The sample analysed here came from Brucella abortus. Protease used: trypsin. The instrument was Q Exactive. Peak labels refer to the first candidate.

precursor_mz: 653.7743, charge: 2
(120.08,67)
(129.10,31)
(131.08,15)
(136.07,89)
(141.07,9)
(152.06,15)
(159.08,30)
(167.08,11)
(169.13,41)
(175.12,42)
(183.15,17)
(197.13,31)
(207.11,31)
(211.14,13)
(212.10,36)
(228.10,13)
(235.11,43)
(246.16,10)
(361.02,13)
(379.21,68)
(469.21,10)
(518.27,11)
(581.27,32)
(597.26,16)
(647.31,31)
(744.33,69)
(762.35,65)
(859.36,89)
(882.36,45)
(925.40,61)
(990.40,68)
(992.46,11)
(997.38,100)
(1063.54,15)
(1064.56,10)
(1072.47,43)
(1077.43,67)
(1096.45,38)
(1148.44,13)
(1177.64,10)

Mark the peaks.
y1+ at 175.12, y3+ at 379.21, y5+ at 581.27, y6+ at 744.33, y7+ at 859.36, y8+ at 990.40, y9+ at 1077.43, b2+ at 159.08, b2-H2O+ at 141.07, b3-H2O+ at 212.10, a2+ at 131.08, imm F at 120.08, imm Y at 136.07

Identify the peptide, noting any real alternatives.
1. ASASMDYSDGFR | 0.99

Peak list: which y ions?
y1, y3, y5, y6, y7, y8 and y9.

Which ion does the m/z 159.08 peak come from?
m/z 159.08 is assigned as b2+, that is, the first 2 residues (AS), charge 1+.

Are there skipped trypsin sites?
No missed sites.